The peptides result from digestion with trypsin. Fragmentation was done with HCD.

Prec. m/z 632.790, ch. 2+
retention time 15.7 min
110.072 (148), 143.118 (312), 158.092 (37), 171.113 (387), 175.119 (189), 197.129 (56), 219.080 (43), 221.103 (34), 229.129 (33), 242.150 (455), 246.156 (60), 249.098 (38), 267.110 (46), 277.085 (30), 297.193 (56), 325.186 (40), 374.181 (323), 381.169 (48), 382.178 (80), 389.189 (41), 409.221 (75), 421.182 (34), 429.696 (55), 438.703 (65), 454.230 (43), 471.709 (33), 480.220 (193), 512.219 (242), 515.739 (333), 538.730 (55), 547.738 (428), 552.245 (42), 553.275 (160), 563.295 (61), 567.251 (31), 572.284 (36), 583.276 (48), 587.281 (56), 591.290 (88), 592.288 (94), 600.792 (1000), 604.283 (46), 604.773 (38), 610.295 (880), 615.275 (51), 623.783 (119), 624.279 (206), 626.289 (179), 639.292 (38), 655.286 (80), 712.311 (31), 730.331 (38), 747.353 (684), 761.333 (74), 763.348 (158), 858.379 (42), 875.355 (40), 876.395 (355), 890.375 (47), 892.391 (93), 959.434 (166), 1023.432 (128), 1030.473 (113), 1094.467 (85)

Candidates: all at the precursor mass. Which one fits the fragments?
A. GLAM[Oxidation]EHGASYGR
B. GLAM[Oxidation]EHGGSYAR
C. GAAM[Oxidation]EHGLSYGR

B - GLAM[Oxidation]EHGGSYAR. Compare the matched b and y ions: 17 for A, 19 for B and 2 for C.

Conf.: 99%
Fragment matches: 110.072 Imm-H; 143.118 a2; 158.092 y1-NH3; 171.113 b2; 175.119 y1; 219.080 int. AM[Oxidation]; 229.129 y2-NH3; 242.150 b3; 246.156 y2; 249.098 int. EH-H2O; 267.110 int. EH; 277.085 int. M[Oxidation]E; 325.186 b4-CH4SO; 374.181 y7²⁺; 389.189 b4; 409.221 y3; 429.696 y8-H2O²⁺; 438.703 y8²⁺; 454.230 b5-CH4SO; 480.220 y9-CH4SO²⁺; 512.219 y9²⁺; 515.739 y10-CH4SO²⁺; 538.730 y10-H2O²⁺; 547.738 y10²⁺; 553.275 y5; 572.284 y11-CH4SO²⁺; 591.290 b6-CH4SO; 592.288 y6-H2O; 600.792 precursor-CH4SO²⁺; 604.283 y11²⁺; 610.295 y6; 623.783 precursor-H2O²⁺; 624.279 precursor-NH3²⁺; 655.286 b6; 712.311 b7; 730.331 y7-NH3; 747.353 y7; 858.379 y8-H2O; 876.395 y8; 959.434 y9-CH4SO; 1023.432 y9; 1030.473 y10-CH4SO; 1094.467 y10